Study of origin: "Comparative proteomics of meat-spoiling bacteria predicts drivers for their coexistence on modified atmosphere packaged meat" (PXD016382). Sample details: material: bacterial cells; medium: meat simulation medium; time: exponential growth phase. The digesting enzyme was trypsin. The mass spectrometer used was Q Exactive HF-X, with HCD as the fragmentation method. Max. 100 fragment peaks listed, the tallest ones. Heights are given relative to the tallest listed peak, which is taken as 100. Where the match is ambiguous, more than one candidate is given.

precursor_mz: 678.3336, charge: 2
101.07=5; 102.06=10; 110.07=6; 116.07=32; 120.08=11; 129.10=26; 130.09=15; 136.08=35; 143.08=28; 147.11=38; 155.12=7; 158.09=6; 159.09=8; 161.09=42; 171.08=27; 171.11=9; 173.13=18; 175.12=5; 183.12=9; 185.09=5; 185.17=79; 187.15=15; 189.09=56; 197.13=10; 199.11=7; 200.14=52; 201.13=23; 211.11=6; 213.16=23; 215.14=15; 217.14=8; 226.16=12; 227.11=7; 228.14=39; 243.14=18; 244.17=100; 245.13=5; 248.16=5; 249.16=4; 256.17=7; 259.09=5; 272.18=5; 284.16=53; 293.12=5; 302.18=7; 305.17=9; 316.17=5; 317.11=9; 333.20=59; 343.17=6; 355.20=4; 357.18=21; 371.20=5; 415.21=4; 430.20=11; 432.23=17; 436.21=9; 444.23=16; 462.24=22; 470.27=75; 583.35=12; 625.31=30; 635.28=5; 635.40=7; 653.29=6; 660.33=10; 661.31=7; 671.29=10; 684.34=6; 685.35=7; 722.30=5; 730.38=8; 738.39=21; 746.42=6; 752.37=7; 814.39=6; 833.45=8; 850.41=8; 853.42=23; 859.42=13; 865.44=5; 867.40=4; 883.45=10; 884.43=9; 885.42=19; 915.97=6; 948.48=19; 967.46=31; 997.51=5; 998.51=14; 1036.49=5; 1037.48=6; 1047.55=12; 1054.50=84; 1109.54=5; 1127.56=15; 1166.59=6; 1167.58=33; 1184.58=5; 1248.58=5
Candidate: STLSNDLYEWK
Reliability: confident
Modified residues: none
Formula: C61H90N14O21
Mass error: +9.0 ppm
Matched intensity: 40%
Backbone bonds with an ion: 9 of 10
Protein match: Ribonucleoside-diphosphate reductase (nrdE, A0AB35FZK5)
Species: Leuconostoc gelidum
Fragment ions: {"y8+": 1054.50, "y2+": 333.20, "b2+": 189.09, "b3-H2O+": 284.16, "a2+": 161.09, "y1+": 147.11, "Y immonium": 136.08, "y9+": 1167.58, "y7+": 967.46, "y4+": 625.31, "b2-H2O+": 171.08, "y1-H2O+": 129.10, "y6+": 853.42, "y3+": 462.24, "y5+": 738.39, "y3-H2O+": 444.23, "y1-NH3+": 130.09, "internal LSND": 430.20, "E immonium": 102.06, "internal SND": 317.11, "W immonium": 159.09, "b3+": 302.18, "internal NDL": 343.17, "y2-NH3+": 316.17, "y8-H2O+": 1036.49, "b4-H2O+": 371.20}